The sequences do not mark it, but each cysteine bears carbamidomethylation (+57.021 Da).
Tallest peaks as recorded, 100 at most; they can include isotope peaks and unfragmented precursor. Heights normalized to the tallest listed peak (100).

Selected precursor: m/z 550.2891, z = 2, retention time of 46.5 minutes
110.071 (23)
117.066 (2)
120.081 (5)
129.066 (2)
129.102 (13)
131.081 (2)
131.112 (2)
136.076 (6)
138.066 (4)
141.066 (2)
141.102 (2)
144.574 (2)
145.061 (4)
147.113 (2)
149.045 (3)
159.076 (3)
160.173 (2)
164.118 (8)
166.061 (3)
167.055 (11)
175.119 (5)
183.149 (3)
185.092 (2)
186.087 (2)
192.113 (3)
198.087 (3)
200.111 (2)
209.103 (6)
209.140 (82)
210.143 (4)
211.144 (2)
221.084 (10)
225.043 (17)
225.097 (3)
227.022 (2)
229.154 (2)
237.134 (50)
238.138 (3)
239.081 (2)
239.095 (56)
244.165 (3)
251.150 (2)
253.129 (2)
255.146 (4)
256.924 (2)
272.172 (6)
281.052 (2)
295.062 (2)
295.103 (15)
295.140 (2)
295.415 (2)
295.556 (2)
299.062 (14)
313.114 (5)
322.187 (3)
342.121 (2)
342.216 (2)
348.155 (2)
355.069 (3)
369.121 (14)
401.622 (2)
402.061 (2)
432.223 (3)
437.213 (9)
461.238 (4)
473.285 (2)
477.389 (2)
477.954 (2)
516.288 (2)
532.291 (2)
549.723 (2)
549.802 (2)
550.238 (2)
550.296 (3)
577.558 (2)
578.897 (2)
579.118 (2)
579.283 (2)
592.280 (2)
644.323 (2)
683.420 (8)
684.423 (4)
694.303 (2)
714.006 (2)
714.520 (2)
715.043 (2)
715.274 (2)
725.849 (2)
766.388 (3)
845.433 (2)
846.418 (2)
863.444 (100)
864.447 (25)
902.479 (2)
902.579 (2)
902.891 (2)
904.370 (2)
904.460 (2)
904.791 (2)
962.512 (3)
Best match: HVPSYLMPR, very high, 99%
PTMs: none; Formula: C50H78N14O12S; Calculated monoisotopic mass: 1098.5644 Da; Error: -0.7 ppm; Bond coverage: 5 of 8; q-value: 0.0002; From protein: ATP-dependent RNA helicase DBP9 (A0A0F7SLI6)
Peaks accounted for: 110.071 = imm H, 136.076 = imm Y, 175.119 = y1, 185.092 = int(PS), 209.140 = a2, 210.143 = a2 M+1, 237.134 = b2, 238.138 = b2 M+1, 255.146 = y2-NH3, 272.172 = y2, 348.155 = int(PSY), 432.223 = y7²⁺, 461.238 = int(PSYL), 592.280 = int(PSYLM), 766.388 = y6, 845.433 = y7-H2O, 846.418 = y7-NH3, 863.444 = y7, 864.447 = y7 M+1, 962.512 = y8

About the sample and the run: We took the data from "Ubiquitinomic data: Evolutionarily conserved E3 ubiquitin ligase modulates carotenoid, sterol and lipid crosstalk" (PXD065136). The sample originates from Phaffia rhodozyma. Sample conditions: strain: CBS 6938; genotype: wild type; material: cells; time: 12 h culture; extract: K-ε-GG ubiquitin remnant peptide enrichment. Digestion was done with trypsin. Spectra were recorded on Q Exactive HF-X using HCD fragmentation.